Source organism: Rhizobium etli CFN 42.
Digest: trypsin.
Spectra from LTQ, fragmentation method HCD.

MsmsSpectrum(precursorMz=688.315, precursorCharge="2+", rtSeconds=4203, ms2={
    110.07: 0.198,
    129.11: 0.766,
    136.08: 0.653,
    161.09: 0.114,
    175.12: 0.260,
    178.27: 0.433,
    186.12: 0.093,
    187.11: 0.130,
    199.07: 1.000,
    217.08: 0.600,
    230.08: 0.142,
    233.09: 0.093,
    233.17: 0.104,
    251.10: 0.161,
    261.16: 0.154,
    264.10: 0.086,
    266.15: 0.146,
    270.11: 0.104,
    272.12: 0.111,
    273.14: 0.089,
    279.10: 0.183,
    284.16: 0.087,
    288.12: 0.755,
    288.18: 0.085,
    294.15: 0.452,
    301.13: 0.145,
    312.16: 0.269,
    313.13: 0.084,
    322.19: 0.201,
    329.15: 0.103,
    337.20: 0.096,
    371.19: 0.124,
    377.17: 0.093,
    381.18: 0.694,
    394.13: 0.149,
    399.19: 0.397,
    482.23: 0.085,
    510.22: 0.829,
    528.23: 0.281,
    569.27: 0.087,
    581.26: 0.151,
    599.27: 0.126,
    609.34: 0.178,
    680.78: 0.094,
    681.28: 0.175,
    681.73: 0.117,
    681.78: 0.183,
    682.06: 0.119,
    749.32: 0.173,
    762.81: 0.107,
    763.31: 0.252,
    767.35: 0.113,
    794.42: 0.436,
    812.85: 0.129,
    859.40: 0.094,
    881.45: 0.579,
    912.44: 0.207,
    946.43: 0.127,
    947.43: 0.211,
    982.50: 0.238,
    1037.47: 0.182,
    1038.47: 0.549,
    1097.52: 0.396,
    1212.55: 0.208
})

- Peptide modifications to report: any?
  The answer is no.

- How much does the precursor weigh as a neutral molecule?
  Multiplying (m/z − 1.00728) by 2 gives a neutral mass of 1374.615 Da.

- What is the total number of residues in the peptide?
  Residues: 12.

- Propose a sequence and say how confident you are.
  YDDTSGQTSVFR (highly likely, 90%)

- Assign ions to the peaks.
  136.08 -> Imm-Y, 175.12 -> y1, 251.10 -> a2, 279.10 -> b2, 322.19 -> y2, 394.13 -> b3, 609.34 -> y5, 794.42 -> y7, 881.45 -> y8, 982.50 -> y9, 1097.52 -> y10, 1212.55 -> y11

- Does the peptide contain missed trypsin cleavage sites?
  No, none.